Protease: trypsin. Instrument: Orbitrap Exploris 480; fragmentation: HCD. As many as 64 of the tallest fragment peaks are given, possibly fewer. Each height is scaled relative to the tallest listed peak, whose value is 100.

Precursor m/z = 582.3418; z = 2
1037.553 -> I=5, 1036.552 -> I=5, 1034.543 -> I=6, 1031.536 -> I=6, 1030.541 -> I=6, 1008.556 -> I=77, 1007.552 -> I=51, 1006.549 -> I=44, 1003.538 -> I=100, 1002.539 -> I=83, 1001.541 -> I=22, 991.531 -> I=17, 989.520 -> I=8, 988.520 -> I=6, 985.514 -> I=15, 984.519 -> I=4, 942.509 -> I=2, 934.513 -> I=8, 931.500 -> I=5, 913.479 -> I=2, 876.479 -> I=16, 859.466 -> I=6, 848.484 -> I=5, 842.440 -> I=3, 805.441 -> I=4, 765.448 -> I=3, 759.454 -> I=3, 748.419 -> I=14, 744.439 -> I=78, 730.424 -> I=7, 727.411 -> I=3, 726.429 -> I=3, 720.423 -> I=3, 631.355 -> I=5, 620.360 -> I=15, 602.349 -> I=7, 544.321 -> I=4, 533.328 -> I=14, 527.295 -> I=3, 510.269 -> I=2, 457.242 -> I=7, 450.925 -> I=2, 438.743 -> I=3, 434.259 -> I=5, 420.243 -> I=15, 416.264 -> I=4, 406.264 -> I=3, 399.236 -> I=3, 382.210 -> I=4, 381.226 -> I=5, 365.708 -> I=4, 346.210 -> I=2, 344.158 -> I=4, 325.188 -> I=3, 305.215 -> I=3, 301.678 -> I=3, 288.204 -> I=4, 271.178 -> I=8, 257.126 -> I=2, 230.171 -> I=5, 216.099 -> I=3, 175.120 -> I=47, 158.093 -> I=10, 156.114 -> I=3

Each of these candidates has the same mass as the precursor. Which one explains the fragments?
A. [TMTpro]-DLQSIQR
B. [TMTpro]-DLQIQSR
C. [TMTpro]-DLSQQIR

The answer is [TMTpro]-DLSQQIR, option C.

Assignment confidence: 0.99
Identified fragments:
mz,ion
175.120,y1
288.204,y2
416.264,y3
544.321,y4
631.355,y5
744.439,y6
420.243,b1
533.328,b2
620.360,b3
748.419,b4
876.479,b5
158.093,y1-NH3
271.178,y2-NH3
399.236,y3-NH3
527.295,y4-NH3
726.429,y6-H2O
727.411,y6-NH3
602.349,b3-H2O
720.423,a4
848.484,a5
344.158,int. SQQ
457.242,int. LSQQ
305.215,whole tag